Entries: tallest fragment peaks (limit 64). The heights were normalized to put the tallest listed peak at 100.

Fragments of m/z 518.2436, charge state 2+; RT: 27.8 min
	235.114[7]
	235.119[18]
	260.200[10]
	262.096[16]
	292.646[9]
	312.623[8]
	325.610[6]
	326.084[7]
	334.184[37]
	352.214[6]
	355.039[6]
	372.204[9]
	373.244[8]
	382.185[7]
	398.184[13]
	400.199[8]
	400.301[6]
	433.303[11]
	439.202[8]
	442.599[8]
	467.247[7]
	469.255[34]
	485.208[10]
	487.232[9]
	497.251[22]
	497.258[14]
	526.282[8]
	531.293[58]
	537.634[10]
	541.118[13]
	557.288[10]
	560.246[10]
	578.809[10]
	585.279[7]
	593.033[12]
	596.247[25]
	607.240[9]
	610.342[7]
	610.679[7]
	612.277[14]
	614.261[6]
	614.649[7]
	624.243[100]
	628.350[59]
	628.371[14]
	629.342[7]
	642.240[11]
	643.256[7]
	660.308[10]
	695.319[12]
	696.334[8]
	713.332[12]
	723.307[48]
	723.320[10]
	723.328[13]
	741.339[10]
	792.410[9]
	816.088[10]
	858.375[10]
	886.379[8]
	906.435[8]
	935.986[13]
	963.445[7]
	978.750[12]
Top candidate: EDYPHVYL
ID confidence: 0.98
Chemical formula: C49H66N10O15; Theoretical neutral mass: 1034.4709 Da; Share of listed intensity explained: 38%; Bonds covered: 4 of 7; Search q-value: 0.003; Source protein: Translocating chain-associated membrane protein 2 (Tram2, Q924Z5); Organism: Mus musculus; Observed mass: 1034.473 Da; Stretches of unproven order: D2-Y3, V6-L8
Peak assignments: {"312.62": "b5-H2O++", "398.18": "int. YPH", "400.20": "int. HVY", "497.25": "int. YPHV", "531.29": "y4", "614.26": "a5", "624.24": "b5-H2O", "628.35": "y5", "642.24": "b5", "723.31": "b6-H2O", "886.38": "b7-H2O", "906.44": "y7"}

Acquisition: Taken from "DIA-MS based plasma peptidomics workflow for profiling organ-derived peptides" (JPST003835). The specimen is from Mus musculus. Experimental condition: material: plasma; extract: endogenous peptide extract. Enzyme field: none; sample not digested. Spectrometer: timsTOF HT.